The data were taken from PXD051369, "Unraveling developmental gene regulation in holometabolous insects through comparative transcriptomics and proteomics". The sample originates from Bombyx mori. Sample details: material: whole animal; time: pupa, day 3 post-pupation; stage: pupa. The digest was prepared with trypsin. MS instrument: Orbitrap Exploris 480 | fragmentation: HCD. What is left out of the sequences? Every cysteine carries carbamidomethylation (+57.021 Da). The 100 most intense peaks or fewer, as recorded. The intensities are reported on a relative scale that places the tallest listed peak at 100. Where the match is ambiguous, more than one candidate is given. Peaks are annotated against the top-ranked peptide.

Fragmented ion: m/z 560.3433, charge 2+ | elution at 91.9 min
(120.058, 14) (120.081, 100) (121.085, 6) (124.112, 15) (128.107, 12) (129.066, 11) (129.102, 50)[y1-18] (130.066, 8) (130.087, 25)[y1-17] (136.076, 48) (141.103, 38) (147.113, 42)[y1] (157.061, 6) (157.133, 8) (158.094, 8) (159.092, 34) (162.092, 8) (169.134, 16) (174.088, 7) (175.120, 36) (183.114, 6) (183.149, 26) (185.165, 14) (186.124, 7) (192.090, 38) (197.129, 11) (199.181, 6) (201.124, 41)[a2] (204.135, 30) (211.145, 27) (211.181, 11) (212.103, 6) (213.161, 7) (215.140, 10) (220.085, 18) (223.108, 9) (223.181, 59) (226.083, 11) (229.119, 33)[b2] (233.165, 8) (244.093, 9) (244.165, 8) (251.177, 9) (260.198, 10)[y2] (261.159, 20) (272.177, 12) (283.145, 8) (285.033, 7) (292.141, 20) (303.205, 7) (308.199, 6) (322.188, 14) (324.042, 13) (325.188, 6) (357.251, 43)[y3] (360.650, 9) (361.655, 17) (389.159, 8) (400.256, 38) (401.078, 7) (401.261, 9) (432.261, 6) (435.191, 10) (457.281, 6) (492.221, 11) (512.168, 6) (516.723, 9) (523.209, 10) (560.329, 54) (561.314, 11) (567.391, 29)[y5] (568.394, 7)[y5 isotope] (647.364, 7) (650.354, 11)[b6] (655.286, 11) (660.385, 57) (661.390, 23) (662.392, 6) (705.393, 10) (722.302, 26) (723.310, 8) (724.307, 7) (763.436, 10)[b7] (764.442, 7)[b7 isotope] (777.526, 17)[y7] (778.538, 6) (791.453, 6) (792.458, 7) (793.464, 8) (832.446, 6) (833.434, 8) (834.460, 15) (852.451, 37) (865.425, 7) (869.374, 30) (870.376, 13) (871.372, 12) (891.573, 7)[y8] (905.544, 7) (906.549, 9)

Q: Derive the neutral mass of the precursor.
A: 1118.672 Da, calculated as (m/z − 1.00728) × 2.

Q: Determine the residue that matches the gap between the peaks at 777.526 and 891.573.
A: A residue mass of 114.043, that of asparagine (N), matches the observed gap of 114.047.

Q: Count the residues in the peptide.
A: Number of residues: 10.

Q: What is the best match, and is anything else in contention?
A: VENPLPIPLK 0.99

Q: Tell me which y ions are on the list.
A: y1, y2, y3, y5, y7 and y8.